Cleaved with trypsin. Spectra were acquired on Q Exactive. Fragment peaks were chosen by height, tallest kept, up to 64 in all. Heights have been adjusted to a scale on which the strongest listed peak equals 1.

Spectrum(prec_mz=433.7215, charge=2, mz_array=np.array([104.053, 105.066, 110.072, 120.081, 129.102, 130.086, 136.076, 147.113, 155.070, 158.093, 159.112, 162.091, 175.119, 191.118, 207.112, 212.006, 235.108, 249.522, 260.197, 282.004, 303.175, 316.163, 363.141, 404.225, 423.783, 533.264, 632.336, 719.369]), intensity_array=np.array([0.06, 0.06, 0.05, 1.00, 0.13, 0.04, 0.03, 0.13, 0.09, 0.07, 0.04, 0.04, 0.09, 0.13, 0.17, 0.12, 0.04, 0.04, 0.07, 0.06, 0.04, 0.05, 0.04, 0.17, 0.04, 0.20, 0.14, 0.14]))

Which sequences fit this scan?
FSVETAGR
Estimated probability: 99%
Close rivals: none

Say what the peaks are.
175.119 (y1) | 303.175 (y3) | 404.225 (y4) | 533.264 (y5) | 632.336 (y6) | 719.369 (y7) | 235.108 (b2) | 158.093 (y1-NH3) | 316.163 (b3-H2O) | 207.112 (a2) | 120.081 (immonium F)

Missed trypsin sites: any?
No missed sites.

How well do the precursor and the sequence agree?
Computed m/z 433.7220, giving -1.1 ppm error.

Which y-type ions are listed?
y1, y3, y4, y5, y6 and y7.

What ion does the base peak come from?
That's immonium F at m/z 120.081, in other words the immonium ion of phenylalanine.